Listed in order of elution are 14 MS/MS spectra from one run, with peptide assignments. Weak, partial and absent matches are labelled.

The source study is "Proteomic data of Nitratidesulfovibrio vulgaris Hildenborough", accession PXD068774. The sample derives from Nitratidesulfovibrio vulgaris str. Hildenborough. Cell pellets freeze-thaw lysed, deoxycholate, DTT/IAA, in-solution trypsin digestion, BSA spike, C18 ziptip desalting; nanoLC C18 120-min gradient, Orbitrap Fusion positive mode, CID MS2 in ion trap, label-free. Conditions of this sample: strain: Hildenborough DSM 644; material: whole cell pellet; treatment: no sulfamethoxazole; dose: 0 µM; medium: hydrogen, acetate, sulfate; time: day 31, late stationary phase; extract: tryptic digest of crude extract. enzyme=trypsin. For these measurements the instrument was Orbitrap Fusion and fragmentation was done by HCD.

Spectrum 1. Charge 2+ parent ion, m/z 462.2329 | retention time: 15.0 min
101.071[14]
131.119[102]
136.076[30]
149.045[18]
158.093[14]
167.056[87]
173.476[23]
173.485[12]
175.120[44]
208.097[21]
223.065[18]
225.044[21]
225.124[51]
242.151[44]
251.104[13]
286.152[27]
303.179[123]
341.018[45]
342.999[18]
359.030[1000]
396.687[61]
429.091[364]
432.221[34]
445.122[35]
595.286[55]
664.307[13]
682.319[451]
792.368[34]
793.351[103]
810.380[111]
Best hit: IQSYEQR (0.99)
Fragment matches: [(175.120, "y(1)"), (303.179, "y(2)"), (432.221, "y(3)"), (595.286, "y(4)"), (682.319, "y(5)"), (810.380, "y(6)"), (242.151, "b(2)"), (158.093, "y(1)-NH3"), (286.152, "y(2)-NH3"), (664.307, "y(5)-H2O"), (792.368, "y(6)-H2O"), (793.351, "y(6)-NH3"), (396.687, "y(6)-H2O++"), (225.124, "b(2)-NH3"), (251.104, "internal SY"), (101.071, "Q immonium"), (136.076, "Y immonium")]

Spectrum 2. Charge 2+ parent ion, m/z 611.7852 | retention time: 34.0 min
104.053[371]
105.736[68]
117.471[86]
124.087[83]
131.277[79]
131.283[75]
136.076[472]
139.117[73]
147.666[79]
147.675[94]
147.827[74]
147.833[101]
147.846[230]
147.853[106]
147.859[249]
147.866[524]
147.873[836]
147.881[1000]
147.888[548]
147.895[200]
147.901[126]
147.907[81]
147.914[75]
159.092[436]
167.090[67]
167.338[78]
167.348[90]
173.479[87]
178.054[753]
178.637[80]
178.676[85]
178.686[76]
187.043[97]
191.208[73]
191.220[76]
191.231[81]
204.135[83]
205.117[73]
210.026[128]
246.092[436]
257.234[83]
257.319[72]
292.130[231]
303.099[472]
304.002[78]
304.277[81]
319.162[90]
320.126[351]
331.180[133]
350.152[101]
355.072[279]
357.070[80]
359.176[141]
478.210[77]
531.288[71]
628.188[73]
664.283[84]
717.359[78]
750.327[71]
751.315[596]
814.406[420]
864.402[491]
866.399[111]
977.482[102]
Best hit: GGMILSTEDN(deam)GK (0.95)
Fragment matches: [(204.135, "y(2)"), (319.162, "y(3)"), (664.283, "y(6)"), (751.315, "y(7)"), (864.402, "y(8)"), (977.482, "y(9)"), (246.092, "b(3)"), (359.176, "b(4)"), (331.180, "a(4)"), (104.053, "M immonium")]

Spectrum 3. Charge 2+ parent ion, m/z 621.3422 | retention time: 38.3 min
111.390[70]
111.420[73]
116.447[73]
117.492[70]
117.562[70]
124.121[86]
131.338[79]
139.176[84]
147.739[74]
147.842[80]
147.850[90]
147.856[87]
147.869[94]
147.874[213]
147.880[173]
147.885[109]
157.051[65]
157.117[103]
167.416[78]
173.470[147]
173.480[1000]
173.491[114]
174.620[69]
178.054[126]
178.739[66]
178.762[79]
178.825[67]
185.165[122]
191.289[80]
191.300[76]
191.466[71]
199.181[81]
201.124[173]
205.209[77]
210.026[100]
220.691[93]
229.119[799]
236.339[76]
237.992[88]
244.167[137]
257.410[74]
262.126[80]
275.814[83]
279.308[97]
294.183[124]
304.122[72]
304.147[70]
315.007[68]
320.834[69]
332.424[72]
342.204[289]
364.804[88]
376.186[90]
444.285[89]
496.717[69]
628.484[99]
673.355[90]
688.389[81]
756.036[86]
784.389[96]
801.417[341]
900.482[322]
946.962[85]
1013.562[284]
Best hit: VELVQNN(deam)SLPK (0.60) / VELVQN(deam)NSLPK (0.35)
The fragments leave the site open.
Fragment matches for the first candidate: [(244.167, "y(2)"), (444.285, "y(4)"), (673.355, "y(6)"), (801.417, "y(7)"), (900.482, "y(8)"), (1013.562, "y(9)"), (229.119, "b(2)"), (342.204, "b(3)"), (784.389, "y(7)-NH3"), (201.124, "a(2)")]

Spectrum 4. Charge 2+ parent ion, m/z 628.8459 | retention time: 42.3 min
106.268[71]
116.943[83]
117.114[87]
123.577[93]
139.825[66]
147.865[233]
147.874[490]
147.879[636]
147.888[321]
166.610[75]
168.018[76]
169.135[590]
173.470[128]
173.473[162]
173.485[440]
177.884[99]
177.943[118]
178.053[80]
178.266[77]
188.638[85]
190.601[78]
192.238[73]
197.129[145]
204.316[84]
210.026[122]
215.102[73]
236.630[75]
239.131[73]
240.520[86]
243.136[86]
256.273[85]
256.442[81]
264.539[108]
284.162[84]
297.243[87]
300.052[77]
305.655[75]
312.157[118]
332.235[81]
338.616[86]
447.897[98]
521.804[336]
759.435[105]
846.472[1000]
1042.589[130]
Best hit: VDPVSTQIIQ(deam)R (0.30) / VDPVSTQ(deam)IIQR (0.25)
The fragments leave the site open.
Fragment matches for the first candidate: [(759.435, "y(6)"), (846.472, "y(7)"), (1042.589, "y(9)"), (521.804, "y(9)++"), (215.102, "b(2)"), (312.157, "b(3)"), (284.162, "a(3)")]

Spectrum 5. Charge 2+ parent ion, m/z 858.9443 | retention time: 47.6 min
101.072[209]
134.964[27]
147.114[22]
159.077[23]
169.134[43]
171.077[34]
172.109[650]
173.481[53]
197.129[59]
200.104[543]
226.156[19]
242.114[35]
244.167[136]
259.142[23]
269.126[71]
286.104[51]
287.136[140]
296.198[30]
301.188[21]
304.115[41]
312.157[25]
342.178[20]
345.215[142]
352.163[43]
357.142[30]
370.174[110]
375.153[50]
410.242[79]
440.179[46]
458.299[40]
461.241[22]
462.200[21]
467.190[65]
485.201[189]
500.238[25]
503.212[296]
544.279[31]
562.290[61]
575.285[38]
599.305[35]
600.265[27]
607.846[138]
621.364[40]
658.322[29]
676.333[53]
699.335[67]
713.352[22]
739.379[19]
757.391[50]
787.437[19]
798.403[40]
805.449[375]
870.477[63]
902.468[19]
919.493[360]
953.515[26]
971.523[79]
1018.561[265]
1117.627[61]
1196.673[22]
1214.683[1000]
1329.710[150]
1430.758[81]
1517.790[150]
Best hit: (cam)-AASTDPVVNPSYITPK (0.70)
Fragment matches: [(147.114, "y(1)"), (244.167, "y(2)"), (345.215, "y(3)"), (458.299, "y(4)"), (621.364, "y(5)"), (805.449, "y(7)"), (919.493, "y(8)"), (1018.561, "y(9)"), (1117.627, "y(10)"), (1214.683, "y(11)"), (607.846, "y(11)++"), (1329.710, "y(12)"), (1430.758, "y(13)"), (1517.790, "y(14)"), (200.104, "b(2)"), (287.136, "b(3)"), (503.212, "b(5)"), (600.265, "b(6)"), (699.335, "b(7)"), (798.403, "b(8)"), (226.156, "y(2)-H2O"), (787.437, "y(7)-H2O"), (902.468, "y(8)-NH3"), (1196.673, "y(11)-H2O"), (269.126, "b(3)-H2O"), (370.174, "b(4)-H2O"), (485.201, "b(5)-H2O"), (101.072, "a(1)"), (172.109, "a(2)"), (259.142, "a(3)"), (159.077, "internal AS"), (169.134, "internal PV-CO"), (197.129, "internal PV"), (286.104, "internal STD-H2O"), (296.198, "internal PVV"), (304.115, "internal STD"), (312.157, "internal DPV"), (375.153, "internal ASTD"), (410.242, "internal PVVN"), (461.241, "internal PSYI"), (462.200, "internal NPSY"), (562.290, "internal PSYIT")]

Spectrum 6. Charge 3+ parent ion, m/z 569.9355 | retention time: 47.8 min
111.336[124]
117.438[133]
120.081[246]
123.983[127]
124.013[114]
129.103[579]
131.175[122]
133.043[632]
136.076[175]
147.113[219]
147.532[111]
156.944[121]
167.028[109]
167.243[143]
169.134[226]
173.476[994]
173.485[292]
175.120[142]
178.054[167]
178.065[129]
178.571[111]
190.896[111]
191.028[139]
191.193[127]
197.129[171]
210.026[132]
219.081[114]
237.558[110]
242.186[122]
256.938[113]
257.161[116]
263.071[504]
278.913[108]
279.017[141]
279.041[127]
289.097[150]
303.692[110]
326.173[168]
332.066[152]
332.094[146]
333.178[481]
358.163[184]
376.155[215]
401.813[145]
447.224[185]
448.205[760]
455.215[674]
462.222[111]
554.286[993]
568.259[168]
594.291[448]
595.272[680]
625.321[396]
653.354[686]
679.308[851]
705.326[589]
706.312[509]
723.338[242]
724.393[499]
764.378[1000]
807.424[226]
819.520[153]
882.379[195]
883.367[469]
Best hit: VPVEEVATC(cam)QFN(deam)GEK (0.98)
Fragment matches: [(147.113, "y(1)"), (333.178, "y(3)"), (448.205, "y(4)"), (595.272, "y(5)"), (723.338, "y(6)"), (883.367, "y(7)"), (197.129, "b(2)"), (554.286, "b(5)"), (653.354, "b(6)"), (724.393, "b(7)"), (129.103, "y(1)-H2O"), (705.326, "y(6)-H2O"), (706.312, "y(6)-NH3"), (807.424, "b(8)-H2O"), (169.134, "a(2)"), (326.173, "internal PVE"), (358.163, "internal VEE"), (455.215, "internal PVEE"), (625.321, "internal PVEEVA"), (120.081, "F immonium"), (133.043, "C(cam) immonium")]

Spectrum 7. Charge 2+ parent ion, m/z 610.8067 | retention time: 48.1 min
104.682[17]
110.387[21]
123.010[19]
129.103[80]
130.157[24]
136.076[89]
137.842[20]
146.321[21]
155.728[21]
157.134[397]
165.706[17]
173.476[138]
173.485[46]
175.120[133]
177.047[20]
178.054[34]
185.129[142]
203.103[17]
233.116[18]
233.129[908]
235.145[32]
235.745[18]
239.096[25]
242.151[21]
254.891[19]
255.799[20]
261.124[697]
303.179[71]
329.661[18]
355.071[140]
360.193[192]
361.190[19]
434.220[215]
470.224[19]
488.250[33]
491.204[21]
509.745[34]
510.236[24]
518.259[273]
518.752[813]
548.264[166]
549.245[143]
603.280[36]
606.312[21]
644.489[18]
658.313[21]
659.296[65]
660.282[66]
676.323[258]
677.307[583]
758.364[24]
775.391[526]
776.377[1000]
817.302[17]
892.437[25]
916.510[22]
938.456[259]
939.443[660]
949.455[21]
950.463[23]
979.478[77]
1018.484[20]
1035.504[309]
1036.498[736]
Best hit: ALPYVQN(deam)MQR (0.75) / ALPYVQ(deam)NMQR (0.25)
The fragments leave the site open.
Fragment matches for the first candidate: [(175.120, "y(1)"), (303.179, "y(2)"), (434.220, "y(3)"), (549.245, "y(4)"), (677.307, "y(5)"), (776.377, "y(6)"), (939.443, "y(7)"), (470.224, "y(7)++"), (1036.498, "y(8)"), (518.752, "y(8)++"), (185.129, "b(2)"), (660.282, "y(5)-NH3"), (510.236, "y(8)-NH3++"), (157.134, "a(2)"), (233.129, "internal PY-CO"), (261.124, "internal PY"), (360.193, "internal PYV"), (488.250, "internal PYVQ"), (603.280, "internal PYVQN(deam)"), (136.076, "Y immonium")]

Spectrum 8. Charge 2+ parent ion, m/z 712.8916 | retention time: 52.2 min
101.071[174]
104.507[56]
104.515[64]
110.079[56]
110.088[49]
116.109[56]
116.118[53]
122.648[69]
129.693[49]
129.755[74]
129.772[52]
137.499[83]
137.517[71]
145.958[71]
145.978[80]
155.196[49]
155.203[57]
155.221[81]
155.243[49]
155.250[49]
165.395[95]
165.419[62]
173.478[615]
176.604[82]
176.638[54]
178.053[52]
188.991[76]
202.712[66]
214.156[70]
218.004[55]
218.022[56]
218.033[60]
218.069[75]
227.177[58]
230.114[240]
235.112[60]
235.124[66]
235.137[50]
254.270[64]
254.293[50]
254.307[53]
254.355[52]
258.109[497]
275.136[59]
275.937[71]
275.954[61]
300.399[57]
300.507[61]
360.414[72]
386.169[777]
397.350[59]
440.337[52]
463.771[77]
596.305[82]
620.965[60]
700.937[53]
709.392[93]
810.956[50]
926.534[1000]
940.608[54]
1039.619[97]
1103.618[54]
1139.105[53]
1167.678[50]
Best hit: none found

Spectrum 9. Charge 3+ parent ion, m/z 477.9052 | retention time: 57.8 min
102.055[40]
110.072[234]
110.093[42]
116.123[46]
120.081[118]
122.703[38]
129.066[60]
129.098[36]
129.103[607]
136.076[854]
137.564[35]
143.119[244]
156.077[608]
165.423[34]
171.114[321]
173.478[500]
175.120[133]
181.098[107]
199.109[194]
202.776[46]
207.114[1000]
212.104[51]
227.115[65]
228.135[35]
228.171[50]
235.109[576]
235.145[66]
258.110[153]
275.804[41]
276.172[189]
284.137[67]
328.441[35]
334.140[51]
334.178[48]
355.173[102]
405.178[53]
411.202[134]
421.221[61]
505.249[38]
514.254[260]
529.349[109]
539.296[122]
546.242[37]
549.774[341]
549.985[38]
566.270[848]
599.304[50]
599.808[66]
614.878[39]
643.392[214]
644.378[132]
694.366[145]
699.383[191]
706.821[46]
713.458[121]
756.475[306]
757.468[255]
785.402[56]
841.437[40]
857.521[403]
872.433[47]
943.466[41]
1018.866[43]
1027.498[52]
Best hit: AYVAGEFKPNAGAH (0.99)
Fragment matches: [(156.077, "y(1)"), (227.115, "y(2)"), (284.137, "y(3)"), (355.173, "y(4)"), (566.270, "y(6)"), (694.366, "y(7)"), (841.437, "y(8)"), (421.221, "y(8)++"), (1027.498, "y(10)"), (514.254, "y(10)++"), (549.774, "y(11)++"), (599.304, "y(12)++"), (235.109, "b(2)"), (334.178, "b(3)"), (505.249, "y(10)-H2O++"), (207.114, "a(2)"), (129.066, "internal AG"), (143.119, "internal VA-CO"), (171.114, "internal VA"), (212.104, "internal PN"), (228.135, "internal VAG"), (258.110, "internal AGE"), (276.172, "internal FK"), (334.140, "internal GEF"), (405.178, "internal AGEF"), (411.202, "internal PNAGA"), (102.055, "E immonium"), (110.072, "H immonium"), (120.081, "F immonium"), (136.076, "Y immonium"), (599.808, "y(12)++ isotope")]

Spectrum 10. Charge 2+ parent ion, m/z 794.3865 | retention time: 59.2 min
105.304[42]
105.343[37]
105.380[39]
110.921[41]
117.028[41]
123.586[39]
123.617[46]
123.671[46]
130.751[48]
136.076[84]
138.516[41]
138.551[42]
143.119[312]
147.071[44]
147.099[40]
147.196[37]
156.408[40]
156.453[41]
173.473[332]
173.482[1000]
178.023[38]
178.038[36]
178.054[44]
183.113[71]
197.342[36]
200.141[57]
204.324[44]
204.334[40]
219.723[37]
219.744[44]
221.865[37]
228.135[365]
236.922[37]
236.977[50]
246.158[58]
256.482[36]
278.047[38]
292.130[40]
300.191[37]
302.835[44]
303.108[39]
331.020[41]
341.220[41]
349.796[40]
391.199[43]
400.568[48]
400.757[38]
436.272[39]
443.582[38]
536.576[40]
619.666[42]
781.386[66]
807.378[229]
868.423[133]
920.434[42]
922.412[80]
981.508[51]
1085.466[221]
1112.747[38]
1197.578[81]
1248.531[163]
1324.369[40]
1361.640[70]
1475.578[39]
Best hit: (cam)-LGYTDLSSYEQVR (0.40)
Fragment matches: [(781.386, "y(6)"), (868.423, "y(7)"), (981.508, "y(8)"), (1197.578, "y(10)"), (228.135, "b(2)"), (391.199, "b(3)"), (143.119, "a(1)"), (200.141, "a(2)"), (136.076, "Y immonium")]

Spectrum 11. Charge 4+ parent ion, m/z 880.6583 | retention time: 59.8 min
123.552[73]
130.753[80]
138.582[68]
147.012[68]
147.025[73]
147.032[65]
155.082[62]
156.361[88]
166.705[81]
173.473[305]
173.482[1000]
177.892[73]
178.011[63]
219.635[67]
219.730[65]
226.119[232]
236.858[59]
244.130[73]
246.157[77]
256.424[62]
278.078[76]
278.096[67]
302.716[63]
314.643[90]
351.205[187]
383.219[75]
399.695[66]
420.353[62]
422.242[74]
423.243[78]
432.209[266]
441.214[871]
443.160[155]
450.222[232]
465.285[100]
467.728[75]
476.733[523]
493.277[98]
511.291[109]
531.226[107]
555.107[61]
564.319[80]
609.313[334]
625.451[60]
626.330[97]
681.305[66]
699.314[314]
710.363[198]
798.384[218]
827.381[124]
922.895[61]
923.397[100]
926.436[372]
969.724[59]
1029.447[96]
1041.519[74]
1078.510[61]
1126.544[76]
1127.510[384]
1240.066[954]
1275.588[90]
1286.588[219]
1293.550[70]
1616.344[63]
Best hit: QMAEAPAVTAAPGAPVAAAGEAGEN(deam)C(cam)TVSETPEHAR (0.80)
Fragment matches: [(246.157, "y(2)"), (383.219, "y(3)"), (609.313, "y(5)"), (710.363, "y(6)"), (926.436, "y(8)"), (1126.544, "y(10)"), (1286.588, "y(11)"), (922.895, "y(17)++"), (1029.447, "y(20)++"), (1127.510, "y(22)++"), (1240.066, "y(25)++"), (1275.588, "y(26)++"), (531.226, "b(5)"), (699.314, "b(7)"), (798.384, "b(8)"), (1041.519, "b(11)"), (443.160, "b(4)-NH3"), (681.305, "b(7)-H2O"), (226.119, "internal APG"), (244.130, "internal TAA"), (422.242, "internal PGAPV"), (493.277, "internal PGAPVA"), (511.291, "internal PAVTAA"), (923.397, "y(17)++ isotope")]

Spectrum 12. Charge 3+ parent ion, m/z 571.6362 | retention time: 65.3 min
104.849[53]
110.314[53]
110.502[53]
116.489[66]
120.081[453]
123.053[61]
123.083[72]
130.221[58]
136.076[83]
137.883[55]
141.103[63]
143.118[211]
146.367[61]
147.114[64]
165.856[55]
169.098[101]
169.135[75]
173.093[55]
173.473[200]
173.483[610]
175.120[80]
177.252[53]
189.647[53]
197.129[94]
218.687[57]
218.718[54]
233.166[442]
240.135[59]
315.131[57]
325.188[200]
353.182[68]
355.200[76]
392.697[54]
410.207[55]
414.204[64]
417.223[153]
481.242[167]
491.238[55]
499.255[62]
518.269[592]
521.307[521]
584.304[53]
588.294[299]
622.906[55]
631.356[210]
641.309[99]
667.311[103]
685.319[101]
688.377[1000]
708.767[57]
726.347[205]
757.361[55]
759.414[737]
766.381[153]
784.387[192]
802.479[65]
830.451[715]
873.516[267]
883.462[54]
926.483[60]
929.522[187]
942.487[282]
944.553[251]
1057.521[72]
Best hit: EAGIGAADVVAAGITNQR (0.99)
Fragment matches: [(175.120, "y(1)"), (417.223, "y(3)"), (518.269, "y(4)"), (631.356, "y(5)"), (688.377, "y(6)"), (759.414, "y(7)"), (830.451, "y(8)"), (929.522, "y(9)"), (499.255, "b(6)"), (685.319, "b(8)"), (784.387, "b(9)"), (883.462, "b(10)"), (353.182, "b(4)-H2O"), (410.207, "b(5)-H2O"), (481.242, "b(6)-H2O"), (667.311, "b(8)-H2O"), (766.381, "b(9)-H2O"), (173.093, "a(2)"), (315.131, "internal GAAD")]

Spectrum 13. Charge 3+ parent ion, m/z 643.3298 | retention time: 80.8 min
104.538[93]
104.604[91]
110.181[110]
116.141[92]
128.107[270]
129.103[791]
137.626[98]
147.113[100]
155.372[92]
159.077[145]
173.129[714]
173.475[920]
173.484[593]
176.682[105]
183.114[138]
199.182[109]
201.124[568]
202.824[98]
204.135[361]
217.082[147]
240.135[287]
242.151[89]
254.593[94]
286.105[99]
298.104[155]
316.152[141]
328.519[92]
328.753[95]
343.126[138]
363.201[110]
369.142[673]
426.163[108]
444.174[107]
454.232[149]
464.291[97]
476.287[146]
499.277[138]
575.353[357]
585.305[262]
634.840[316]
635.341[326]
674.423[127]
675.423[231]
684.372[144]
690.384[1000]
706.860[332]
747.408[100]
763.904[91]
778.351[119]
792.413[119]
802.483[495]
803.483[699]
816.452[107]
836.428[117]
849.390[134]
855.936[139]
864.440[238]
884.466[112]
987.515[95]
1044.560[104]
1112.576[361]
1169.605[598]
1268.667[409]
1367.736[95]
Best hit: VTGSSEVVGDIH(cam)PEFLGK (0.75)
Fragment matches: [(147.113, "y(1)"), (204.135, "y(2)"), (464.291, "y(4)"), (690.384, "y(6)"), (884.466, "y(7)"), (499.277, "y(8)++"), (1112.576, "y(9)"), (1169.605, "y(10)"), (585.305, "y(10)++"), (1268.667, "y(11)"), (634.840, "y(11)++"), (1367.736, "y(12)"), (684.372, "y(12)++"), (792.413, "y(14)++"), (864.440, "y(16)++"), (201.124, "b(2)"), (129.103, "y(1)-H2O"), (183.114, "b(2)-H2O"), (240.135, "b(3)-H2O"), (173.129, "a(2)"), (316.152, "internal SEV"), (635.341, "y(11)++ isotope")]

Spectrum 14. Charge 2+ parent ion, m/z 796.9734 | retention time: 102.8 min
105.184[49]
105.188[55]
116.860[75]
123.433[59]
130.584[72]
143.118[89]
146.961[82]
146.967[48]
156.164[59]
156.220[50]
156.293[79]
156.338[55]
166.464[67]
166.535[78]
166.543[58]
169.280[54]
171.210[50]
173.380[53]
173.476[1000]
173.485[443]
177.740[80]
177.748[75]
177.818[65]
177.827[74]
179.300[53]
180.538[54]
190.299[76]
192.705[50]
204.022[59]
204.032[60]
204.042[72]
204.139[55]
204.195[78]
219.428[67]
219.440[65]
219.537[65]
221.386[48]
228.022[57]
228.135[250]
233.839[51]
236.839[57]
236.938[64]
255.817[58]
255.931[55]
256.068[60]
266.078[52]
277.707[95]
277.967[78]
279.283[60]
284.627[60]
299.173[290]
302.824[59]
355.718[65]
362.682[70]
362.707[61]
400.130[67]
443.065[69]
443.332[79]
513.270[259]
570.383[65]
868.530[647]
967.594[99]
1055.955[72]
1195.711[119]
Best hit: (cam)-IGAVDLVPGDVVLLR (0.40)
Fragment matches: [(868.530, "y(8)"), (967.594, "y(9)"), (1195.711, "y(11)"), (228.135, "b(2)"), (299.173, "b(3)"), (513.270, "b(5)"), (143.118, "a(1)")]